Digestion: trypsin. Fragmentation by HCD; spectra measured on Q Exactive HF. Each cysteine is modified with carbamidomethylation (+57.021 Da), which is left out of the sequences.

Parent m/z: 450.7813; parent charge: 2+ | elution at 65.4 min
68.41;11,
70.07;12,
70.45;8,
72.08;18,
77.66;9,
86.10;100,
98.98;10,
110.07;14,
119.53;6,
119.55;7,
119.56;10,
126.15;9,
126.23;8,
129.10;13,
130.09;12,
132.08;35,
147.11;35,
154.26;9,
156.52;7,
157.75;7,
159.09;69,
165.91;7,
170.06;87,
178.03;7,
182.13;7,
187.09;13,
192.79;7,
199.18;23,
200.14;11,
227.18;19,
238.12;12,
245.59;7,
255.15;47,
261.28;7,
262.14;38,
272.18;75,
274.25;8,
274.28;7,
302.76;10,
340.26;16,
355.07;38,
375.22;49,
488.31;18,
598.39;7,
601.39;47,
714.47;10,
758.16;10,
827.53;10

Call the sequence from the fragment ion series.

The precursor is at m/z 450.7813, its charge is 2+, and its neutral mass is 899.548 Da.

y series | from C-terminus | start H2O + H+ (19.018):
y1 147.11: +128.09 = K
y2 262.14: +115.03 = D
y3 375.22: +113.08 = L/I
y4 488.31: +113.09 = L/I
y5 601.39: +113.08 = L/I
y6 714.47: +113.08 = L/I
From the last y ion to the whole peptide (MH+): 186.09 = W

The assignment is WILLLDK, and calculation gives its mass as 899.548 Da. The steps do not tell L from I, so the letters chosen there are not shown by the ladders.

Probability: 0.99
Fragment ions: 147.11 y1, 262.14 y2, 375.22 y3, 488.31 y4, 601.39 y5, 714.47 y6, 129.10 y1-H2O, 130.09 y1-NH3, 272.18 a2, 199.18 internal-IL-CO, 227.18 internal-IL, 340.26 internal-ILL, 86.10 imm L/I, 159.09 imm W